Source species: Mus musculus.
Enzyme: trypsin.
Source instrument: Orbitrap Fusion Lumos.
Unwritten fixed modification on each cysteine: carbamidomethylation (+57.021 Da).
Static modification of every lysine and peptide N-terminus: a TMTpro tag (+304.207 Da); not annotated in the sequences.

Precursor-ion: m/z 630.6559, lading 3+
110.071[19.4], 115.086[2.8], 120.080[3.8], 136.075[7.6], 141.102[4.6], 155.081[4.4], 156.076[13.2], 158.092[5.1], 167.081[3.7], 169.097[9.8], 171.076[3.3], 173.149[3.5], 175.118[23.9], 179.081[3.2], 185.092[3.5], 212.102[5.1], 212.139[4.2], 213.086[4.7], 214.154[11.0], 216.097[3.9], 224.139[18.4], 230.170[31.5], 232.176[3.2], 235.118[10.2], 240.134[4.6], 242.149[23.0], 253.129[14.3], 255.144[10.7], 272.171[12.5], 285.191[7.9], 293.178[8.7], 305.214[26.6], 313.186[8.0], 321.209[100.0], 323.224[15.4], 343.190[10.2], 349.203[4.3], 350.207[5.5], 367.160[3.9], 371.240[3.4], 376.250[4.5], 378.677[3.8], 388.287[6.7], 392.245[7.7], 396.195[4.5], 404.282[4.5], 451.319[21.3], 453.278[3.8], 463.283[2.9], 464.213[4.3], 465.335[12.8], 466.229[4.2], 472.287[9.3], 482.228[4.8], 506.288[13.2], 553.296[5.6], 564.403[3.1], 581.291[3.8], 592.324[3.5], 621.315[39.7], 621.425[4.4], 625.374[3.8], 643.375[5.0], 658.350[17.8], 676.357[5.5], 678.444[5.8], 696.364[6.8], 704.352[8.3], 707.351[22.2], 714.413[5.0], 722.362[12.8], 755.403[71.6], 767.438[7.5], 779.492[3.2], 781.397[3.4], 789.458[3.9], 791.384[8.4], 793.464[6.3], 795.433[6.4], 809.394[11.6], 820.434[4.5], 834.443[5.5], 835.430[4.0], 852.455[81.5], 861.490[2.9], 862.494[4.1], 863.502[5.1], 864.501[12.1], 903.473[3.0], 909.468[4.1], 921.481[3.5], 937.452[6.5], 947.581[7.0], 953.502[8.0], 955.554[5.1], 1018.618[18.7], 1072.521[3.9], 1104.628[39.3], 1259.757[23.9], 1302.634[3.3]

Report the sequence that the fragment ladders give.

With a charge of 3+, the precursor at m/z 630.6559 amounts to 1888.946 Da as a neutral molecule.

With water plus a proton (19.018) as the starting point, the y ladder from the C-terminus reads:
y1 175.118: +156.100 = R
y2 272.171: +97.053 = P
y3 371.240: +99.069 = V
y4 472.287: +101.047 = T
y? 658.350: +186.063 = possibly W, or A + D, or E + G (order not shown)
y? 755.403: +97.053 = P
y? 852.455: +97.052 = P
y? 953.502: +101.047 = T
Spacing between the final y ion and MH+: 936.45 = an unread stretch

b series, read from the N-terminus, beginning at a proton (1.007):
b1 392.245: +391.238 = S with the terminal +304.21
b2 506.288: +114.043 = N
b3 621.315: +115.027 = D
b4 722.362: +101.047 = T
b5 809.394: +87.032 = S
b6 937.452: +128.058 = Q

Reading, N- to C-terminus: SNDTSQTPP[gap 186.063]TVPR (unresolved stretches are given as masses).

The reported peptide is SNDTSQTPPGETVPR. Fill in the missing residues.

GE weighs 186.064, for the gap of 186.063.
Whole peptide: calculated 1888.945 Da, measured 1888.946.

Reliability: 99%
Marked peaks: {"y_1": 175.118, "y_2": 272.171, "y_3": 371.240, "y_4": 472.287, "y_6": 658.350, "y_7": 755.403, "y_8": 852.455, "y_9": 953.502, "b_1": 392.245, "b_2": 506.288, "b_3": 621.315, "b_4": 722.362, "b_5": 809.394, "b_6": 937.452, "y_1-17": 158.092, "y_2-17": 255.144, "y_8-18": 834.443, "y_8-17": 835.430, "b_4-18": 704.352, "b_5-18": 791.384, "a_5": 781.397, "PPGETV internal": 581.291, "intact tag": 305.214}